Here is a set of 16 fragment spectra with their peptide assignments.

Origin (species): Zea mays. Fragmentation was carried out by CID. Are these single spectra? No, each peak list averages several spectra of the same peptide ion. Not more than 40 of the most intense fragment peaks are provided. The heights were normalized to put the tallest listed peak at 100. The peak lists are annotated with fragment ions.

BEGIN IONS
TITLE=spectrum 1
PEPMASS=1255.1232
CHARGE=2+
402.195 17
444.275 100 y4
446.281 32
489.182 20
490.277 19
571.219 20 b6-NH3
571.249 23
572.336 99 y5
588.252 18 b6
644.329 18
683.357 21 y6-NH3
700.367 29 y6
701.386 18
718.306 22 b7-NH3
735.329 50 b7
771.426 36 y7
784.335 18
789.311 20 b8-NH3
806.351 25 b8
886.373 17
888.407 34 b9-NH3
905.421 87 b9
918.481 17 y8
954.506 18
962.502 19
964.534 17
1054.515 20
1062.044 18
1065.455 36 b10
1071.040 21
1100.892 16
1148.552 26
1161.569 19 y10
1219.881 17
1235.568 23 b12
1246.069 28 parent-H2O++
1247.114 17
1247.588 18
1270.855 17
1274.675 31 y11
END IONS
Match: VDTSNAFAVC[Carbamidomethyl]GIIDQFAQQPSLK
Estimated confidence: confident, 99%
Close rivals: -
Cleavages seen: 12 of 22

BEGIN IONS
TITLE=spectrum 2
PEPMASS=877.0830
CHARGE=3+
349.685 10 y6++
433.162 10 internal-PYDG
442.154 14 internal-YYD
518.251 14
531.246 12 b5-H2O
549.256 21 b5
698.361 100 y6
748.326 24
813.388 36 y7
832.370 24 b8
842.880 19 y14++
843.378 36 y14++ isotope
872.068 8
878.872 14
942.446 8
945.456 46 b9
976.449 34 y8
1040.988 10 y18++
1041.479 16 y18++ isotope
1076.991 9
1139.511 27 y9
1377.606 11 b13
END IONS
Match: YSVQAPGEIPYDGIYYDPPEEVK
Estimated confidence: fairly confident, 90%
Close rivals: -
Cleavages seen: 8 of 22

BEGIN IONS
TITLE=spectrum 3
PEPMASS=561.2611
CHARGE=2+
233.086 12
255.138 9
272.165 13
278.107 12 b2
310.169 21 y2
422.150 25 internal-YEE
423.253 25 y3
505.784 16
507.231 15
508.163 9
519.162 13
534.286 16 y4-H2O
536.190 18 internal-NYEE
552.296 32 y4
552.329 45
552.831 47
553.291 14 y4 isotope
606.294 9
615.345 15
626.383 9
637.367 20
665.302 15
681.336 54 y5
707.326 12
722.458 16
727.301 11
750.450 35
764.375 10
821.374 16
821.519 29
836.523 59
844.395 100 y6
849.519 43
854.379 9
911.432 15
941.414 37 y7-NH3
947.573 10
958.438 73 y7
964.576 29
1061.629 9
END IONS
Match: YNYEELYK
Estimated confidence: confident, 99%
Close rivals: -
Cleavages seen: 6 of 7

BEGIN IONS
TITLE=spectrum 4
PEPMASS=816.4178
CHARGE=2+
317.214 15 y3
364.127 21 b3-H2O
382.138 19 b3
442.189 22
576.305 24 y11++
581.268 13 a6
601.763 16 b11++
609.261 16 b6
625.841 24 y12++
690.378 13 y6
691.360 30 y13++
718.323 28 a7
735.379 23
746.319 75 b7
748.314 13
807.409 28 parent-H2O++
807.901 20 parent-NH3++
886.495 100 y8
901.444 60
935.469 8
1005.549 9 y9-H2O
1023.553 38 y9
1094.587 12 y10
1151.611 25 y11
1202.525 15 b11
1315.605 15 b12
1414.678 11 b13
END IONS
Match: YSMVGAHPVMEIVAK
Estimated confidence: confident, 99%
Close rivals: -
Cleavages seen: 10 of 14

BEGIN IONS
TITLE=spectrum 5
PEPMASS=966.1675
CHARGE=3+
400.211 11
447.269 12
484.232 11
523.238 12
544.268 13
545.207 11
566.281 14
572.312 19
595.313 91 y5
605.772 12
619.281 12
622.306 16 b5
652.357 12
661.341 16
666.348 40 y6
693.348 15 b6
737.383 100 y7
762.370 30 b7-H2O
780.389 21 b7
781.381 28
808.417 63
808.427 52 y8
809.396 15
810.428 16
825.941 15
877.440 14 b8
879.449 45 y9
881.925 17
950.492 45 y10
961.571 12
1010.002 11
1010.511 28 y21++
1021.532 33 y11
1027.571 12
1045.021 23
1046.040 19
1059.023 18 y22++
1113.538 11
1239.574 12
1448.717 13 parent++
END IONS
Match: VLDFFASPSSGEPLPAFLAAAAAAPEPPR
Estimated confidence: fairly confident, 90%
Close rivals: -
Cleavages seen: 11 of 28

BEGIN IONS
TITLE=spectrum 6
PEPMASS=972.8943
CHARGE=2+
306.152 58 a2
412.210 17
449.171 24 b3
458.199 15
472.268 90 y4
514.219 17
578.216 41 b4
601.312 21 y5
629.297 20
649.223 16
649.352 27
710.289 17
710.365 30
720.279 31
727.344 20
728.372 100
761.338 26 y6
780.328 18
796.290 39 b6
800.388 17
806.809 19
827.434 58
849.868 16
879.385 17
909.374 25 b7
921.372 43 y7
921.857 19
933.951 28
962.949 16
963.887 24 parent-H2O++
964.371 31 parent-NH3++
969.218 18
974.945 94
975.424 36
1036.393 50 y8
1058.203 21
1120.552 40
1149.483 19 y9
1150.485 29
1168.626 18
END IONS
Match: WFDESMLDC[Carbamidomethyl]C[Carbamidomethyl]EPLDK
Estimated confidence: confident, 99%
Close rivals: -
Cleavages seen: 8 of 14

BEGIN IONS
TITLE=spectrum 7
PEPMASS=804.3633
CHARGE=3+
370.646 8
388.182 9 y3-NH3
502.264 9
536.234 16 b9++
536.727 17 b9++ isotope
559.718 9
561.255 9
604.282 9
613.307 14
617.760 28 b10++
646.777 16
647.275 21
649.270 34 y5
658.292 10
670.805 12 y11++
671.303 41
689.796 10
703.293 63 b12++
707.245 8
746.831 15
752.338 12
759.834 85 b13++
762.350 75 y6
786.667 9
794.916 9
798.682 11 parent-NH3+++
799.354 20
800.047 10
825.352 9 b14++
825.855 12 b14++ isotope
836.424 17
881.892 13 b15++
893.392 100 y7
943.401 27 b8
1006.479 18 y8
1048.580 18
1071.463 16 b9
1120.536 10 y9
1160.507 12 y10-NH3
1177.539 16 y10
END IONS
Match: VGFC[Carbamidomethyl]HNDLQYGNIMIDEETR
Estimated confidence: fairly confident, 90%
Close rivals: -
Cleavages seen: 8 of 19

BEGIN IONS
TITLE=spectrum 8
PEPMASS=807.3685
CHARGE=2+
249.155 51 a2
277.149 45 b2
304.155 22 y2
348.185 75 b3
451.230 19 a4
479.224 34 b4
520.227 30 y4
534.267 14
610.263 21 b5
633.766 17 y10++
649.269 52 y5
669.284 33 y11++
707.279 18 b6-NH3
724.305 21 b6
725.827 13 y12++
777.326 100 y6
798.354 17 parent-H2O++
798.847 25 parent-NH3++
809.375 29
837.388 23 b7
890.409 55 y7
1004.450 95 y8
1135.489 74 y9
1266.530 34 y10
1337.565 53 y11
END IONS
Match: YIAMMNLQETDER
Estimated confidence: confident, 99%
Close rivals: -
Cleavages seen: 10 of 12

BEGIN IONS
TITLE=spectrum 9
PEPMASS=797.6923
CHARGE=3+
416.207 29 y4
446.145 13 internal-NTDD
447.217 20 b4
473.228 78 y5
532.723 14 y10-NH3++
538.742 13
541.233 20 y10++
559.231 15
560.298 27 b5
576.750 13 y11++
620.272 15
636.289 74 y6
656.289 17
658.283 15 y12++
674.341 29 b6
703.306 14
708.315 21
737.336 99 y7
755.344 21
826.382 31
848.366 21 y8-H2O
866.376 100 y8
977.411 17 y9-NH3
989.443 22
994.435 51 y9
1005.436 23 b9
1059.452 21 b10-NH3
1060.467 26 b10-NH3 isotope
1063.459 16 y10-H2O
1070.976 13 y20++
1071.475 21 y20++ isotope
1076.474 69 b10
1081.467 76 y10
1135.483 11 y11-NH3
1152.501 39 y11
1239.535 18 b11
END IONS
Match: YSPVLNTDDAYASQETYGPDGK
Estimated confidence: confident, 99%
Close rivals: -
Cleavages seen: 14 of 21

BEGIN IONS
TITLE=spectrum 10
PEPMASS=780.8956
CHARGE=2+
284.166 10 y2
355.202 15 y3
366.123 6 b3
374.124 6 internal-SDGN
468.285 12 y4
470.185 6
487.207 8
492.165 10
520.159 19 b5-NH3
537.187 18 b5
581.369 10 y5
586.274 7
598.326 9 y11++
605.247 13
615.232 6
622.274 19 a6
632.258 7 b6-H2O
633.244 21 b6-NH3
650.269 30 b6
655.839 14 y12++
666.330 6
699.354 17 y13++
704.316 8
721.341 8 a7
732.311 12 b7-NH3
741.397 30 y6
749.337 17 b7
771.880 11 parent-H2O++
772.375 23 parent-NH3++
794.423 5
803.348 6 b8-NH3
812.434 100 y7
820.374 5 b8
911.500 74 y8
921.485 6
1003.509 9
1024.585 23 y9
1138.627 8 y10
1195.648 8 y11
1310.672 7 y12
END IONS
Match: YSDGNLVAC[Carbamidomethyl]LLAHK
Estimated confidence: confident, 99%
Close rivals: -
Cleavages seen: 12 of 13

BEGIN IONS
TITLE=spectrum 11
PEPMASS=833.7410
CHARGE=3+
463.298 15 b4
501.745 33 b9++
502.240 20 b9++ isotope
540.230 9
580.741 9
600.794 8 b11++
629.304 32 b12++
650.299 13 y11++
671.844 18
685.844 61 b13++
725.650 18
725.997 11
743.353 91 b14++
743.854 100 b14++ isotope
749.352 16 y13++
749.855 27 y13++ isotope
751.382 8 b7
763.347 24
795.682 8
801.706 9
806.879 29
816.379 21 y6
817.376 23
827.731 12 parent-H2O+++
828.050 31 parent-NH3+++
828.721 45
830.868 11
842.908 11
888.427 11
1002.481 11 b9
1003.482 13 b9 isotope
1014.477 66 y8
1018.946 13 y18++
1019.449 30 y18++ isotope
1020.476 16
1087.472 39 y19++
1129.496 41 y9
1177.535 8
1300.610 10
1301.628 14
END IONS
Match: VLLHGC[Carbamidomethyl]AHNPTGIDPTPEQWEK
Estimated confidence: fairly confident, 90%
Close rivals: -
Cleavages seen: 9 of 21

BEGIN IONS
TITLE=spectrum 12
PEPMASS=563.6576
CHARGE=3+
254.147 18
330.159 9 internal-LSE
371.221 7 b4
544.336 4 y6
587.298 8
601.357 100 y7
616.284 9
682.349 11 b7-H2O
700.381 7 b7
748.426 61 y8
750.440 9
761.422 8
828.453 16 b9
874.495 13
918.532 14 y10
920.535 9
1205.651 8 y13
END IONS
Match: VLSALSEAGLFGGGGLIK
Estimated confidence: fairly confident, 90%
Close rivals: -
Cleavages seen: 8 of 17

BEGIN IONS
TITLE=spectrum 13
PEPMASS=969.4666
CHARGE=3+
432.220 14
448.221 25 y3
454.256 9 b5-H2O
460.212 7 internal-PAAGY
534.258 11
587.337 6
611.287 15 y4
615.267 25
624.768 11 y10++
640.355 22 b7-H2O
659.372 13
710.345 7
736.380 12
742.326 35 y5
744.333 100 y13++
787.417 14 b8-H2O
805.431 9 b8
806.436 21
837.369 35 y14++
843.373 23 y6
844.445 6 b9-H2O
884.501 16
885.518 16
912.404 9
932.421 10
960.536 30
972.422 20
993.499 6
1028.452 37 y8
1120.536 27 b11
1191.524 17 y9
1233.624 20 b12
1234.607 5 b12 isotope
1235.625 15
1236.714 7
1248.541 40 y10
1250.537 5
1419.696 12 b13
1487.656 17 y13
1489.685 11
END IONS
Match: VLATSSVFGEEIWPAAGYGQTMYC[Carbamidomethyl]IR
Estimated confidence: fairly confident, 90%
Close rivals: -
Cleavages seen: 11 of 25

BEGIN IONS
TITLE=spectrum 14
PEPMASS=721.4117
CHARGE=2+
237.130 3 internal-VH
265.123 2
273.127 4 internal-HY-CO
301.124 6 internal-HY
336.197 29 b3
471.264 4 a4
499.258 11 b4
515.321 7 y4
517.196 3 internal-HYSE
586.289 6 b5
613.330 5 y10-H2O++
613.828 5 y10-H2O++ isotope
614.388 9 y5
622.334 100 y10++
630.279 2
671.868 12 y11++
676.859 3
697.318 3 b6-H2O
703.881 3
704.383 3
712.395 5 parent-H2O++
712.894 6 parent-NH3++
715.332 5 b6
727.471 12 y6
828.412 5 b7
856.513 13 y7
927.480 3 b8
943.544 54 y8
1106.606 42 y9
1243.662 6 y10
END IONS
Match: VVHYSELVNIIR
Estimated confidence: confident, 99%
Close rivals: -
Cleavages seen: 8 of 11

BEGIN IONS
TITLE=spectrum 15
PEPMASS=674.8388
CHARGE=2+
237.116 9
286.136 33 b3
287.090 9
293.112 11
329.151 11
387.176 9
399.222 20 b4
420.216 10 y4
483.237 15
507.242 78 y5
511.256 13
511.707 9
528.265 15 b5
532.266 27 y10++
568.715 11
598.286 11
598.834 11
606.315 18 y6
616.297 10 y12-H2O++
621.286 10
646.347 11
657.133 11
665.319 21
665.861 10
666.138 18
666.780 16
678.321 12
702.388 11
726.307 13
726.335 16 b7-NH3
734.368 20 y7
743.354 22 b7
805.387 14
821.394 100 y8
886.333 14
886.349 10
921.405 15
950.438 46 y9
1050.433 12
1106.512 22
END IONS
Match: VGELESQVSASSR
Estimated confidence: confident, 99%
Close rivals: -
Cleavages seen: 7 of 12

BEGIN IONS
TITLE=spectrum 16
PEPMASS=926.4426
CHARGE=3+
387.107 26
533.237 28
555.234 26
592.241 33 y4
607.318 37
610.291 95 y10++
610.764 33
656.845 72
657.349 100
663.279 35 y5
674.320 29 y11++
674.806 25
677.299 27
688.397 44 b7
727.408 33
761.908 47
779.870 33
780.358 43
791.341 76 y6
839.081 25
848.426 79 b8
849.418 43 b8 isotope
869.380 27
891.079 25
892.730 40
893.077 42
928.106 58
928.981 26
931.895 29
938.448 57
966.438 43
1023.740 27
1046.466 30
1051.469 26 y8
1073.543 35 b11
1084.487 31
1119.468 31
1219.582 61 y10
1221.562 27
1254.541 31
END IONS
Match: VVGVGLYC[Carbamidomethyl]PGAGGDQQPAFLQAC[Carbamidomethyl]QER
Estimated confidence: fairly confident, 90%
Close rivals: -
Cleavages seen: 9 of 25